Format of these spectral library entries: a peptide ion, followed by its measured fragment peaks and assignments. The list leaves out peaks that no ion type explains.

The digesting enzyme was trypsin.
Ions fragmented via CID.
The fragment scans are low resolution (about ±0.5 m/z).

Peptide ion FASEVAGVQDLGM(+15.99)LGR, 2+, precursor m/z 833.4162
492.24, 86 <y4>
516.26, 176 <b5-H2O>
534.16, 172 <b5>
549.22, 394 <y5>
587.28, 146 <b6-H2O>
662.23, 192 <b7 or y6>
743.30, 220 <b8-H2O>
744.41, 110 <b8-H2O+i>
761.31, 389 <b8>
762.20, 229 <b8+i>
777.37, 392 <y7>
778.22, 174 <y7+i>
824.54, 441 <parent-H2O^2>
871.37, 124 <b9-H2O>
889.41, 144 <b9>
905.42, 934 <y8>
906.48, 170 <y8+i>
1004.46, 162 <y9 or b10>
1061.52, 999 <y10>
1062.47, 162 <y10+i>
1117.56, 249 <b11>
1118.56, 88 <b11+i>
1132.61, 721 <y11>
1133.63, 286 <y11+i>
1231.61, 136 <y12>
1321.57, 111 <b13>
1434.70, 260 <b14>
Match confidence: secure, 99%

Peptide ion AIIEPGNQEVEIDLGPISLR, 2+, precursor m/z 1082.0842
585.26, 53 <y5>
642.41, 54 <y6>
755.55, 79 <y7>
823.53, 93 <b8>
869.09, 999 <y16^2>
870.49, 329 <y8>
1051.68, 90 <b10>
1112.55, 94 <y10>
1211.74, 127 <y11>
1293.50, 114 <b12>
1340.79, 145 <y12>
1408.85, 58 <b13>
1582.78, 61 <y14>
1639.76, 76 <y15>
1736.84, 87 <y16>
Match confidence: secure, 99%

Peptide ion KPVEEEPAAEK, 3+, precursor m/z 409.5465
147.06, 69 <y1>
226.12, 58 <b2>
258.15, 955 <y5^2>
325.15, 46 <b3>
347.25, 164 <y3>
356.72, 999 <b6^2>
387.03, 184 <y7^2>
515.19, 667 <y5>
516.10, 152 <y5+i>
583.33, 77 <b5>
644.32, 41 <y6>
712.32, 314 <b6>
713.33, 150 <b6+i>
Match confidence: probable, 95%